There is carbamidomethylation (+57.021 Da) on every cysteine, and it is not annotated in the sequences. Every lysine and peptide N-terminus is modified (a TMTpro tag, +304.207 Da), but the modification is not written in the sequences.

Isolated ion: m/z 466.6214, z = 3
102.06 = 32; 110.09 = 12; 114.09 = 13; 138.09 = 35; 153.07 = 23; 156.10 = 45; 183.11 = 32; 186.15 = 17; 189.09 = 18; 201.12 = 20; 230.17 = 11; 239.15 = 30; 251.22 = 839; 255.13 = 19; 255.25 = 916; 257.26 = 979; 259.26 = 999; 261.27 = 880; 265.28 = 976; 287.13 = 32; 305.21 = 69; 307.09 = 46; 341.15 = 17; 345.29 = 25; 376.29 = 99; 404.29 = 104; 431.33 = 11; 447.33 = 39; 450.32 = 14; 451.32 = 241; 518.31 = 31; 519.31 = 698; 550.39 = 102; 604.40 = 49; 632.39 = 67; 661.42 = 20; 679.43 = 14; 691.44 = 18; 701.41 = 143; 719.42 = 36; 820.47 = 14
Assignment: VDISEVK (prob. 99%)
PTMs: only the fixed ones
Calculated monoisotopic mass: 1396.8423 Da
Order taken from the database: none
Marked peaks: 305.21 -> tag ion; 376.29 -> a1; 404.29 -> b1; 451.32 -> y1; 519.31 -> b2; 550.39 -> y2; 604.40 -> a3; 632.39 -> b3; 661.42 -> y3-H2O; 679.43 -> y3; 701.41 -> b4-H2O; 719.42 -> b4

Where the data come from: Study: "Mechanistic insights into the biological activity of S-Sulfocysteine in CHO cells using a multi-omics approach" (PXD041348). The sample is from Cricetulus griseus. Conditions of this sample: run type: fraction series; strain: CHO-K1 GS; material: cells; extract: tryptic peptides, high pH reversed-phase fraction; fraction: fraction 2. Proteins were proteolysed with trypsin. Spectra were acquired on timsTOF Pro.